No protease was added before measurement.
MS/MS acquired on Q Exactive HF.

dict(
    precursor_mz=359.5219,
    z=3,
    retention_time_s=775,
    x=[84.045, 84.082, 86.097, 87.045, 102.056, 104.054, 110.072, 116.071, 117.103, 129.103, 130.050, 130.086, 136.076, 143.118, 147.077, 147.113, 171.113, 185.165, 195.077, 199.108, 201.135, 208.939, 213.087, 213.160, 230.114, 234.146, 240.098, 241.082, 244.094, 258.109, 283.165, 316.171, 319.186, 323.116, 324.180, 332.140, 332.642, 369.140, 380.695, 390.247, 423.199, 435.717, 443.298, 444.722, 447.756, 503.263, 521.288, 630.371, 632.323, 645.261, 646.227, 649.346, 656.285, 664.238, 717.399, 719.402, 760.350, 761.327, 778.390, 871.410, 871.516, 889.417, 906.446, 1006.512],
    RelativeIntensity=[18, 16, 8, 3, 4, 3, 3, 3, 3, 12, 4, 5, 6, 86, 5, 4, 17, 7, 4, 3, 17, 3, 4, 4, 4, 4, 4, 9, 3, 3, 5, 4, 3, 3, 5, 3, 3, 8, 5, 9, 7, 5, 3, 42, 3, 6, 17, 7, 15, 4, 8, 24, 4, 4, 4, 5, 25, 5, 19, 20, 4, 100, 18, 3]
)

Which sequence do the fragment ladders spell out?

A neutral mass of 1075.544 Da follows from the precursor at m/z 359.5219 with charge 3+.

From a start of water plus a proton (19.018), the y ions read from the C-terminal end:
y1 147.113: +128.095 = K
y2 234.146: +87.033 = S
y3 390.247: +156.101 = R
y4 521.288: +131.041 = M
y5 649.346: +128.058 = Q
y6 778.390: +129.044 = E
y7 906.446: +128.056 = Q
MH+ - last y ion: 170.11 = possibly A + V, or G + L/I

These singly charged ions give only part of the sequence: [gap 170.11]QEQMRSK.

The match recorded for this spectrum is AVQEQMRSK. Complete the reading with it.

170.11 Da is AV, whose residues add up to 170.106.
The peptide's calculated mass is 1075.544 Da.

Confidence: confident
Peak identities: 84.045 -> E-H2O immonium | 84.082 -> K-NH3 immonium | 102.056 -> E immonium | 104.054 -> M immonium | 129.103 -> y1-H2O | 130.086 -> y1-NH3 | 143.118 -> a2 | 147.113 -> y1 | 171.113 -> b2 | 230.114 -> int QE-CO | 234.146 -> y2 | 240.098 -> int QE-H2O | 258.109 -> int QE | 316.171 -> y5-H2O^2 | 380.695 -> y6-H2O^2 | 390.247 -> y3 | 444.722 -> y7-H2O^2 | 503.263 -> y8^2 | 521.288 -> y4 | 632.323 -> y5-NH3 | 649.346 -> y5 | 778.390 -> y6 | 889.417 -> y7-NH3 | 906.446 -> y7